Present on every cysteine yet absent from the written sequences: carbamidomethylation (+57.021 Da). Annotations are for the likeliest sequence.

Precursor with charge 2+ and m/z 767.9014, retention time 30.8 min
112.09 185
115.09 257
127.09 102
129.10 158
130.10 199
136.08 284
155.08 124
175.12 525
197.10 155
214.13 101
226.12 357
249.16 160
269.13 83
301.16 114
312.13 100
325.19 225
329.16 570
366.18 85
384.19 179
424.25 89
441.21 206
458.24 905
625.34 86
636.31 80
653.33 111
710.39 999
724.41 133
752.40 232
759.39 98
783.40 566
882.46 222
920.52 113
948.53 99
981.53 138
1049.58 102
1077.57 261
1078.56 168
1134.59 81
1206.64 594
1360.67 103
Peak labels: 112.09 Imm-R-NH3, 127.09 GP-CO internal, 155.08 GP internal, 175.12 y1, 214.13 GR internal, 226.12 PQ internal, 301.16 a3, 312.13 b3-NH3, 325.19 PQV internal, 329.16 b3, 384.19 y3-NH3, 424.25 PQVV internal, 441.21 y4-NH3, 458.24 y4, 625.34 a6, 636.31 b6-NH3, 653.33 b6, 710.39 y13(2+), 724.41 a7, 752.40 b7, 759.39 prec-NH3(2+), 783.40 y7, 882.46 y8, 920.52 a9, 948.53 b9, 981.53 y9, 1049.58 a10, 1077.57 b10, 1134.59 b11, 1206.64 y11, 1360.67 b13
Sequence: DGRPQVVPVEGPER
Confidence: 99%
Molecular formula: C65H107N21O22 | Error: -1.1 ppm | Explained intensity: 83% | Bond coverage: 9 of 13 | Organism: Homo sapiens | Observed mass: 1533.788 Da

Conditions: Sample from Homo sapiens. The sample: material: skin, forearm (sun-exposed). Digested with trypsin. Source instrument: LTQ Orbitrap Velos.